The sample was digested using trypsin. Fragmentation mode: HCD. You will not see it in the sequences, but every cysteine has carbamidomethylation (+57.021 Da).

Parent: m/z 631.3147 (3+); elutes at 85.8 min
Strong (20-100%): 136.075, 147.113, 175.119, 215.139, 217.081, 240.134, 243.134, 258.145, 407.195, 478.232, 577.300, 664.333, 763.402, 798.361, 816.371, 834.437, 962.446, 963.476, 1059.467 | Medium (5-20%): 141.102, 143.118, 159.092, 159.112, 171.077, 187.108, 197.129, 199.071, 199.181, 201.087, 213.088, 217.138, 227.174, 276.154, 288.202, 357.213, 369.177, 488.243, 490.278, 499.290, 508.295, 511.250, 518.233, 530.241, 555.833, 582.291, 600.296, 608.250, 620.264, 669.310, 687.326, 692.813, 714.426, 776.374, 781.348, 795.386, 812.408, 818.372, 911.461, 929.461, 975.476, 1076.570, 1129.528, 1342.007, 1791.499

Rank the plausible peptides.
EKEAAASEIEAVSVAMEK (very strong, 99%)

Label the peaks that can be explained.
147.11,y1
159.11,int. VS-CO
187.11,int. VS
199.07,int. SE-H2O
201.09,int. EA
215.14,int. EI-CO
217.08,int. SE
240.13,b2-H2O
243.13,int. EI
258.15,b2
276.15,y2
357.21,int. AVSV
369.18,b3-H2O
407.20,y3
478.23,y4
511.25,b5-H2O
577.30,y5
582.29,b6-H2O
600.30,b6
664.33,y6
669.31,b7-H2O
687.33,b7
763.40,y7
798.36,b8-H2O
816.37,b8
834.44,y8
929.46,b9
963.48,y9
1076.57,y10
1129.53,b11

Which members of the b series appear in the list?
b2, b6, b7, b8, b9 and b11.

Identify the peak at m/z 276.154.
m/z 276.154 is assigned as y2, that is, the last 2 residues (EK), charge 1+.